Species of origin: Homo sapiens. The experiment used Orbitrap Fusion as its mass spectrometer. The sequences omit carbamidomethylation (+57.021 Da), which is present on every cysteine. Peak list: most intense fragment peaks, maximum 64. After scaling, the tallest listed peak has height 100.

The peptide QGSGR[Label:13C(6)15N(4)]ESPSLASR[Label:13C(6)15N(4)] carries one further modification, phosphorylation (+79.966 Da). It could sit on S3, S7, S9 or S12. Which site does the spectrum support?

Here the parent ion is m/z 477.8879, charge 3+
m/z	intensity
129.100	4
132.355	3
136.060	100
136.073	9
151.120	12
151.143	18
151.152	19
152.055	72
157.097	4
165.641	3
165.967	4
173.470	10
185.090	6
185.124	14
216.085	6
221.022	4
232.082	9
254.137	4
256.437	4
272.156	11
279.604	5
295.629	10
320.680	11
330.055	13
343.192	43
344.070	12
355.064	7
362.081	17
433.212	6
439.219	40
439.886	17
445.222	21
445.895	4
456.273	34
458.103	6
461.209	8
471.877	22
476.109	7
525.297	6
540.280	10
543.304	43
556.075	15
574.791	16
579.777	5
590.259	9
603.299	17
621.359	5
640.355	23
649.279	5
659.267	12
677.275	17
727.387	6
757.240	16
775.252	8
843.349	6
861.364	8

It sits on S3: QGS[Phospho]GR[Label:13C(6)15N(4)]ESPSLASR[Label:13C(6)15N(4)]. y10(2+) at 540.280 and y7 at 727.387 can be explained by S3 but not by S7. The fragment evidence, y6(2+) at 320.680, y5 at 543.304 and y6 at 640.355, agrees with S3 but not with S9. S3 fits y3 at 343.192, y4 at 456.273 and y5 at 543.304; the alternative, S12, fails to.

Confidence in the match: probable
Could also be: QGSGR[Label:13C(6)15N(4)]ES[Phospho]PSLASR[Label:13C(6)15N(4)] - unlikely
Fragment matches (top candidate): 343.192 (y3) | 543.304 (y5) | 456.273 (y4) | 640.355 (y6) | 471.877 (p-H2O(3+)) | 445.222 (p-H3PO4(3+)) | 603.299 (y12-H3PO4(2+)) | 574.791 (y11-H3PO4(2+)) | 185.124 (y1) | 320.680 (y6(2+)) | 272.156 (y2) | 540.280 (y10(2+)) | 775.252 (b7-NH3) | 525.297 (y5-H2O) | 727.387 (y7) | 279.604 (b5-H2O(2+))